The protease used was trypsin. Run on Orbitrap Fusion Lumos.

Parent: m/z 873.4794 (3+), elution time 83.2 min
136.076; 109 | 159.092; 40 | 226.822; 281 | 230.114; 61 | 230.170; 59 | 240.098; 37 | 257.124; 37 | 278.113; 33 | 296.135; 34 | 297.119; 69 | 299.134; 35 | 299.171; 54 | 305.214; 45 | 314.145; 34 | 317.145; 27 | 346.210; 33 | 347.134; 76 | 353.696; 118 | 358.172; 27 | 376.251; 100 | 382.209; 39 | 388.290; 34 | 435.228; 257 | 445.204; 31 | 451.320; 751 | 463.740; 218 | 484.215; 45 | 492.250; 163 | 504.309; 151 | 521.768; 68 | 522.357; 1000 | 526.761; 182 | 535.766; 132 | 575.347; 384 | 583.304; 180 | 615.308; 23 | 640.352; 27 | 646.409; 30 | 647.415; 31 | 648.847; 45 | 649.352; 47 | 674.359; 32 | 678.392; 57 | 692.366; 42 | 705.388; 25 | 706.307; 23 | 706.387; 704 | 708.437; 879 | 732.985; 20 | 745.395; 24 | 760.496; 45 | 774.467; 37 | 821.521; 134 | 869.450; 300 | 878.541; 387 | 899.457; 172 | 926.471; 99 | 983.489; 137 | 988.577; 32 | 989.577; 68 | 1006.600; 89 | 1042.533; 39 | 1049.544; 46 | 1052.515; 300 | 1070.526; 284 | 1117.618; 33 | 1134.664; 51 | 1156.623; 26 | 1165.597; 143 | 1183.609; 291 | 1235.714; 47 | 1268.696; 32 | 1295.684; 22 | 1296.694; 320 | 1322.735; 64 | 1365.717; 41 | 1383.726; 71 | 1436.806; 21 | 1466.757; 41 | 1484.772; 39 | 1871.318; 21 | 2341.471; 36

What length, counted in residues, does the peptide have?
Its length is 19 residues.

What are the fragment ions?
451.320: y1 +K(tmtpro)
522.357: y2 +A
708.437: y3 +W
821.521: y4 +L
878.541: y5 +G
1006.600: y6 +Q
1134.664: y7 +Q
1235.714: y8 +T
1322.735: y9 +S
376.251: b1 +(tmtpro)-A
504.309: b2 +Q
575.347: b3 +A
706.387: b4 +M
869.450: b5 +Y
926.471: b6 +G
983.489: b7 +G
1070.526: b8 +S
1183.609: b9 +L
1296.694: b10 +L
1383.726: b11 +S
1484.772: b12 +T
346.210: y3-NH3++
989.577: y6-NH3
1049.544: y17-NH3++
1052.515: b8-H2O
1165.597: b9-H2O
1365.717: b11-H2O
1466.757: b12-H2O
678.392: a4
1042.533: a8
1268.696: a10
230.114: TQ internal
257.124: QQ internal
278.113: YGG internal
299.134: STQ-H2O internal
299.171: QGL internal
314.145: QQG internal
317.145: STQ internal
358.172: TQQ internal
445.204: STQQ internal
136.076: immonium Y
159.092: immonium W
305.214: tag ion

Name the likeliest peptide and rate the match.
1) (tmtpro)-AQAMYGGSLLSTQQGLWAK(tmtpro) [high, 99%]